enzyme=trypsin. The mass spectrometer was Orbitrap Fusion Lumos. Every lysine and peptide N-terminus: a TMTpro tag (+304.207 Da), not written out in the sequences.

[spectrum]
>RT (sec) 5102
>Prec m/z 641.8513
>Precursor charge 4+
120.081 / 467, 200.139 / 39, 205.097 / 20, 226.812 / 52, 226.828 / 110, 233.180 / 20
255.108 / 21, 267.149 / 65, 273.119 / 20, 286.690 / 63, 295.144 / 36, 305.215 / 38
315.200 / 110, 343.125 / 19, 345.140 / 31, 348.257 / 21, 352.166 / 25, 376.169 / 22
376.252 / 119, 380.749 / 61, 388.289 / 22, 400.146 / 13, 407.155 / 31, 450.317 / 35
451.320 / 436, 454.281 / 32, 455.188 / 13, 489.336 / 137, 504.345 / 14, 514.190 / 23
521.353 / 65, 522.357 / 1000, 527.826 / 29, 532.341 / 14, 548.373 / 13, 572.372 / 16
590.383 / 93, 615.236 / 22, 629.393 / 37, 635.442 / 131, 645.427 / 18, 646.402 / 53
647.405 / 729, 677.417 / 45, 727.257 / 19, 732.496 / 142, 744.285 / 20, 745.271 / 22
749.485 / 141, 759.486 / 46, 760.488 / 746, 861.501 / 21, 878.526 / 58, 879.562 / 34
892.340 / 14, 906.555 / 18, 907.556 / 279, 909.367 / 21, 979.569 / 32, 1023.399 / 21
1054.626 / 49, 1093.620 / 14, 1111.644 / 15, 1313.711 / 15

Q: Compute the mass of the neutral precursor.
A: Result 2563.376 Da; calc: (m/z − 1.00728) × 4.

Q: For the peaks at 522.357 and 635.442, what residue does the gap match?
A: Here the gap is 113.085, a match for leucine or isoleucine (L/I) with its residue mass of 113.084.

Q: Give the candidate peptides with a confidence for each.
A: AITGIFFGSDTGNTENIAK
Reliability: very high

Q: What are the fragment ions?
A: 451.32 is y(1) | 522.36 is y(2) | 635.44 is y(3) | 749.49 is y(4) | 878.53 is y(5) | 979.57 is y(6) | 1093.62 is y(7) | 376.25 is b(1) | 489.34 is b(2) | 590.38 is b(3) | 647.41 is b(4) | 760.49 is b(5) | 907.56 is b(6) | 1054.63 is b(7) | 1111.64 is b(8) | 1313.71 is b(10) | 504.35 is y(2)-H2O | 861.50 is y(5)-NH3 | 572.37 is b(3)-H2O | 629.39 is b(4)-H2O | 348.26 is a(1) | 732.50 is a(5) | 879.56 is a(6) | 205.10 is FG internal | 255.11 is TGN-H2O internal | 267.15 is FF-CO internal | 273.12 is TGN internal | 295.14 is FF internal | 345.14 is NTE internal | 352.17 is FFG internal | 407.16 is FGSD internal | 120.08 is imm(F) | 305.22 is intact tag

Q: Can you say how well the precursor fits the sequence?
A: The calculated value is m/z 641.8518, and the resulting error is -0.7 ppm.

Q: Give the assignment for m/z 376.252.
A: m/z: 376.252 | Ion: b(1) | Description: the first residue (A), charge 1+

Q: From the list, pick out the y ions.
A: y1, y2, y3, y4, y5, y6 and y7.